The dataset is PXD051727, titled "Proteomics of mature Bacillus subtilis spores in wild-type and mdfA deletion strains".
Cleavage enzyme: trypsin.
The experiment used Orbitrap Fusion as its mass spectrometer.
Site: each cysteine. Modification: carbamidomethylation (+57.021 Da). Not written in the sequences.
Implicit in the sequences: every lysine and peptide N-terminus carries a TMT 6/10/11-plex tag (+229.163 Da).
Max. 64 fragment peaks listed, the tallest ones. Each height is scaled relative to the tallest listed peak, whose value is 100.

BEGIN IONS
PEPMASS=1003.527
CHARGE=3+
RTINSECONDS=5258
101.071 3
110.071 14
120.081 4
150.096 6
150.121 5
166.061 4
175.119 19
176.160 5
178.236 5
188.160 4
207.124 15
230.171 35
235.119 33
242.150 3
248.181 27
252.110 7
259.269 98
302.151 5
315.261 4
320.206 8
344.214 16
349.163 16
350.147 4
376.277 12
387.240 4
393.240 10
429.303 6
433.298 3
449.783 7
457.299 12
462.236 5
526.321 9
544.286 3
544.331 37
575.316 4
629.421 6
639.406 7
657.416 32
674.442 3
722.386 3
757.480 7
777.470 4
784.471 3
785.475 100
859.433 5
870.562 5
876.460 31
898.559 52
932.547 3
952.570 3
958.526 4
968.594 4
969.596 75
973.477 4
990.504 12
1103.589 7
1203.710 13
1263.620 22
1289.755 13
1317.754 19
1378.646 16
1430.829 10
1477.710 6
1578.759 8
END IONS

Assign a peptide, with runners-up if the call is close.
NISIQLAPHNITVN(deam)CLNPGFIATDR [99%]

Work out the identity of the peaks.
immonium Q (101.071) | immonium H (110.071) | immonium F (120.081) | y1 (175.119) | internal PH-CO (207.124) | whole tag (230.171) | internal PH (235.119) | internal IQ (242.150) | internal HN (252.110) | internal PGF (302.151) | b1 (344.214) | internal PHN (349.163) | a2 (429.303) | b2 (457.299) | y4 (462.236) | b3-H2O (526.321) | b3 (544.331) | y5 (575.316) | a4 (629.421) | b4-H2O (639.406) | b4 (657.416) | y6 (722.386) | a5 (757.480) | b5 (785.475) | y8-NH3 (859.433) | a6 (870.562) | y8 (876.460) | b6 (898.559) | b7-NH3 (952.570) | b7 (969.596) | y9-NH3 (973.477) | y9 (990.504) | y10 (1103.589) | b9 (1203.710) | y11 (1263.620) | a10 (1289.755) | b10 (1317.754) | y12 (1378.646) | b11 (1430.829) | y13 (1477.710) | y14 (1578.759)